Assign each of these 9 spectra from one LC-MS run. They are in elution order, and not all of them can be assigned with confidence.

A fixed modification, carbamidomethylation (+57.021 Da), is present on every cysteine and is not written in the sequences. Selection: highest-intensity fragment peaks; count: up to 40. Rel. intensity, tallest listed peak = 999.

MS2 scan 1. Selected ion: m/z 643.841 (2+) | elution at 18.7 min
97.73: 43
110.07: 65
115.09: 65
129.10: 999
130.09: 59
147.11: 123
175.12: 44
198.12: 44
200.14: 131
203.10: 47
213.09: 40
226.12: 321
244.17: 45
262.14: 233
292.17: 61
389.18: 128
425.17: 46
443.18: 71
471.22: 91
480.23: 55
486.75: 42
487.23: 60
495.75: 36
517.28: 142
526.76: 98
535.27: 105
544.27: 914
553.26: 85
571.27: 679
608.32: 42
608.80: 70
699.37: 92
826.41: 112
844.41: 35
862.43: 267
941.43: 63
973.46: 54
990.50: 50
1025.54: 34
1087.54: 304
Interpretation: AKPQYKPPDDK
Match probability: 0.99
Source protein: Microtubule-associated protein 6 (Map6, Q7TSJ2)
Explained peaks: 129.10: y1-H2O | 130.09: y1-NH3 | 147.11: y1 | 198.12: PQ-CO internal | 200.14: b2 | 213.09: PD internal | 226.12: PQ internal | 262.14: y2 | 292.17: YK internal | 389.18: PQY internal | 425.17: PPDD internal | 486.75: y8-H2O²⁺ | 487.23: y8-NH3²⁺ | 495.75: y8²⁺ | 517.28: KPQY internal | 535.27: y9-H2O²⁺ | 544.27: y9²⁺ | 553.26: y5-H2O | 571.27: y5 | 608.32: y10²⁺ | 699.37: y6 | 844.41: y7-H2O | 862.43: y7 | 973.46: y8-NH3 | 990.50: y8 | 1025.54: b9 | 1087.54: y9

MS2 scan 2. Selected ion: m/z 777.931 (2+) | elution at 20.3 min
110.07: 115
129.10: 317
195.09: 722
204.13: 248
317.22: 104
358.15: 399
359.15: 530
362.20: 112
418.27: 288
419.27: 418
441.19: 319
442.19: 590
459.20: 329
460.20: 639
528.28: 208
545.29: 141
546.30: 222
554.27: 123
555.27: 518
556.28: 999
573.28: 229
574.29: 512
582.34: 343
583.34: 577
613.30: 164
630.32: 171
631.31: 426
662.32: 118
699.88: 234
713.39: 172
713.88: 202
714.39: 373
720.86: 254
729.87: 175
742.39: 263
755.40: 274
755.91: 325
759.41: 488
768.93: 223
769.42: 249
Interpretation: KPASGTDKPTPLTNK
Match probability: 0.60
Explained peaks: 129.10: y1-H2O | 362.20: y3 | 713.88: y14²⁺ | 768.93: parent-H2O²⁺ | 769.42: parent-NH3²⁺

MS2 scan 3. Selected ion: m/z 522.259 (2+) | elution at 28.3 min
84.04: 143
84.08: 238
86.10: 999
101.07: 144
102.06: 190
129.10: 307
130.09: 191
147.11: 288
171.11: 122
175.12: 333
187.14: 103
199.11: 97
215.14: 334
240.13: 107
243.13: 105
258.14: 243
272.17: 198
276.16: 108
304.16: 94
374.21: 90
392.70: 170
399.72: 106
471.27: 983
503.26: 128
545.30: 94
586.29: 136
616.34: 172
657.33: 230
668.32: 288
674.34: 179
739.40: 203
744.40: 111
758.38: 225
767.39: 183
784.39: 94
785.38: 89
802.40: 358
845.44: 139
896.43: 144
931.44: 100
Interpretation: GDLTADPAQR
Match probability: 0.99
Source protein: Guided entry of tail-anchored proteins factor CAMLG (Camlg, P49070)
Explained peaks: 84.04: imm. Q-NH3 | 86.10: imm. L/I | 101.07: imm. Q | 175.12: y1 | 258.14: a3 | 374.21: y3 | 471.27: y4 | 586.29: y5 | 657.33: y6 | 758.38: y7

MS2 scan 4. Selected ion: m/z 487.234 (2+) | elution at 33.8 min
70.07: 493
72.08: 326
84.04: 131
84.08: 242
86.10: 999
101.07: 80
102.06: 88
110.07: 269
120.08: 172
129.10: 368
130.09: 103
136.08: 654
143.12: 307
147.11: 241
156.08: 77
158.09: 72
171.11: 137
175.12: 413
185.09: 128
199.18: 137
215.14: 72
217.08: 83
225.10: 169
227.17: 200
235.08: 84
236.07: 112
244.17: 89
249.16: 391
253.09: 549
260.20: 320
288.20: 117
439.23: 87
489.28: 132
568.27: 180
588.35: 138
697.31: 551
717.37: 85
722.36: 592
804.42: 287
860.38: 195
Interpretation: LYEEYTR
Match probability: 0.99
Explained peaks: 84.04: imm. E-H2O | 86.10: imm. L/I | 102.06: imm. E | 136.08: imm. Y | 158.09: y1-NH3 | 175.12: y1 | 249.16: a2 | 439.23: y3 | 568.27: y4 | 697.31: y5 | 860.38: y6

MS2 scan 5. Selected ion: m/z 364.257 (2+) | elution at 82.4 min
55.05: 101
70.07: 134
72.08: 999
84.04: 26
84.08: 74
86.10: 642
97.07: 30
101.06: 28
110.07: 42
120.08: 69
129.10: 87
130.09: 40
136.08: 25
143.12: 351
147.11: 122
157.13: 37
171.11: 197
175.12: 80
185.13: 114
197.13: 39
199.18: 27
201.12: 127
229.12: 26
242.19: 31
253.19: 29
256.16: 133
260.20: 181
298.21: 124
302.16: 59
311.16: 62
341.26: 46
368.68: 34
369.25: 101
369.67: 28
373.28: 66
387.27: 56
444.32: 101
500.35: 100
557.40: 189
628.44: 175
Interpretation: VALAILK
Match probability: 0.65
Runners-up: VALALLK 0.35
The I/L forms fit the peaks equally well.
Explained peaks for the leading candidate: 72.08: imm. V | 84.08: imm. K-NH3 | 86.10: imm. L/I | 129.10: y1-H2O | 130.09: y1-NH3 | 143.12: a2 | 147.11: y1 | 157.13: AL-CO internal | 171.11: b2 | 185.13: AL internal | 242.19: y2-H2O | 256.16: ALA internal | 260.20: y2 | 298.21: LAI internal | 369.25: ALAI internal | 373.28: y3 | 444.32: y4 | 557.40: y5 | 628.44: y6

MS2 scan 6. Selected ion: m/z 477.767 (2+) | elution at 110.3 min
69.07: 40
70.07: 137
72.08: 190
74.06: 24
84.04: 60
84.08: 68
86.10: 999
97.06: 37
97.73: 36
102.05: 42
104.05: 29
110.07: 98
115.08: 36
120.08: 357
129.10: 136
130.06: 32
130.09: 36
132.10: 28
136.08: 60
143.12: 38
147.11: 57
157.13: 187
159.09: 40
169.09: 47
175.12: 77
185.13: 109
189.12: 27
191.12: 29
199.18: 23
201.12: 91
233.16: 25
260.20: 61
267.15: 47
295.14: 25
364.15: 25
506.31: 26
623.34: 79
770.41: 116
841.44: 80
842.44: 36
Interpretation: IAFFSELK
Match probability: 0.99
Source protein: Trafficking protein particle complex subunit 11 (Trappc11, B2RXC1)
Explained peaks: 84.04: imm. E-H2O | 84.08: imm. K-NH3 | 86.10: imm. L/I | 102.05: imm. E | 120.08: imm. F | 129.10: y1-H2O | 130.09: y1-NH3 | 147.11: y1 | 157.13: a2 | 185.13: b2 | 260.20: y2 | 267.15: FF-CO internal | 295.14: FF internal | 364.15: FSE internal | 623.34: y5 | 770.41: y6 | 841.44: y7

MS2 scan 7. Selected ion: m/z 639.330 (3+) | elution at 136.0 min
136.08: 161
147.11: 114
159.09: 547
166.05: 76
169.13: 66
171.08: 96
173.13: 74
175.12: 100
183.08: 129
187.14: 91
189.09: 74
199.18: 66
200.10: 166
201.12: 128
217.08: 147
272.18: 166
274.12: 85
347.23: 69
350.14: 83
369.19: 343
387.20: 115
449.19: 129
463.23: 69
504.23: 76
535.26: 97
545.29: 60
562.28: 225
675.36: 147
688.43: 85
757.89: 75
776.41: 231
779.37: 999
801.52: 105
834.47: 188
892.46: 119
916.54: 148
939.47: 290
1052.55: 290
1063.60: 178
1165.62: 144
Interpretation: AQTTPDHLLYTLLNCR
Match probability: 0.99
Source protein: Disco interacting protein 2 homolog C (Dip2c, E9PWR4)
Explained peaks: 136.08: imm. Y | 175.12: y1 | 183.08: b2-NH3 | 200.10: b2 | 350.14: PDH internal | 449.19: y3 | 463.23: PDHL internal | 562.28: y4 | 675.36: y5 | 757.89: y12²⁺ | 776.41: y6 | 939.47: y7 | 1052.55: y8

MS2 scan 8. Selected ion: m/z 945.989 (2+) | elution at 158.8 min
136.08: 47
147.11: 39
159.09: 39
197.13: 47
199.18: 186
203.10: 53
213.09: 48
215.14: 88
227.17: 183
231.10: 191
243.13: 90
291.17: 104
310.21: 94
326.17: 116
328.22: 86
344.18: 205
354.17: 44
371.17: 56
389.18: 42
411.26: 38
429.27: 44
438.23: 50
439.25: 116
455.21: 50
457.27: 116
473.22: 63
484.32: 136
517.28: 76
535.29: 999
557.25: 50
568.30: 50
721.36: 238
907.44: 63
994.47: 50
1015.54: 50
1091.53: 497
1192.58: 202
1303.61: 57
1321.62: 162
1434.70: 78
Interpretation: LLTELETPSWWPFGSK
Match probability: 0.99
Source protein: Synaptosomal-associated protein 47 (Snap47, Q8R570)
Explained peaks: 147.11: y1 | 159.09: imm. W | 197.13: LT-H2O internal | 199.18: a2 | 203.10: TE-CO internal | 213.09: TE-H2O internal | 215.14: LT internal | 227.17: b2 | 231.10: TE internal | 243.13: EL internal | 291.17: y3 | 310.21: b3-H2O | 326.17: LTE-H2O internal | 328.22: b3 | 344.18: LTE internal | 371.17: PSW internal | 389.18: PFGS internal | 429.27: a4 | 438.23: y4 | 439.25: b4-H2O | 457.27: b4 | 473.22: TELE internal | 517.28: y5-H2O | 535.29: y5 | 557.25: PSWW internal | 721.36: y6 | 907.44: y7 | 994.47: y8 | 1091.53: y9 | 1192.58: y10 | 1303.61: y11-H2O | 1321.62: y11 | 1434.70: y12

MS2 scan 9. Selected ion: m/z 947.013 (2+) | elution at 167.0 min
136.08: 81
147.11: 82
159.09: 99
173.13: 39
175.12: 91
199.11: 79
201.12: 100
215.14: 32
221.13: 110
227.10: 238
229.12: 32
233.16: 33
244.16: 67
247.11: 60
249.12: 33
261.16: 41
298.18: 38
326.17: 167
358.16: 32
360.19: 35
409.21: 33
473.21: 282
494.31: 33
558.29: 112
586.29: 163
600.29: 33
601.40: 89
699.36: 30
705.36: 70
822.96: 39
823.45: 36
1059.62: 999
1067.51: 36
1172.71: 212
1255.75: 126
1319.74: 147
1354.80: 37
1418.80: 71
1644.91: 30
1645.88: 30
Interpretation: TFPEVM[+15.9949]IPVFDILLSR
Match probability: 0.90
Source protein: Ubiquitin conjugation factor E4 A (Ube4a, E9Q735)
Explained peaks: 173.13: LS-CO internal | 175.12: y1 | 199.11: PE-CO internal | 201.12: LS internal | 221.13: a2 | 227.10: PE internal | 229.12: EV internal | 247.11: VM[+15.9949] internal | 249.12: b2 | 326.17: PEV internal | 360.19: VM[+15.9949]I internal | 473.21: PEVM[+15.9949] internal | 586.29: PEVM[+15.9949]I internal | 601.40: y5 | 822.96: y14²⁺ | 1059.62: y9 | 1172.71: y10 | 1255.75: y11-CH4SO | 1319.74: y11 | 1354.80: y12-CH4SO | 1418.80: y12 | 1644.91: y14

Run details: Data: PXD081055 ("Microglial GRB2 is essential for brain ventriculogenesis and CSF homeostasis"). The sample material stems from Mus musculus. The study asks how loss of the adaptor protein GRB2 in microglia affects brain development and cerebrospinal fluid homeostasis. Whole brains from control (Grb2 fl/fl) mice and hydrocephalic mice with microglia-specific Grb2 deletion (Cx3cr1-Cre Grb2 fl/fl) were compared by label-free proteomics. Sample conditions: material: whole brain; genotype: microglia-specific Grb2 knockout (Cx3cr1-Cre Grb2 fl/fl); health: hydrocephalus. Peptides were generated by digestion with trypsin. MS/MS on Q Exactive Plus, fragmentation by HCD.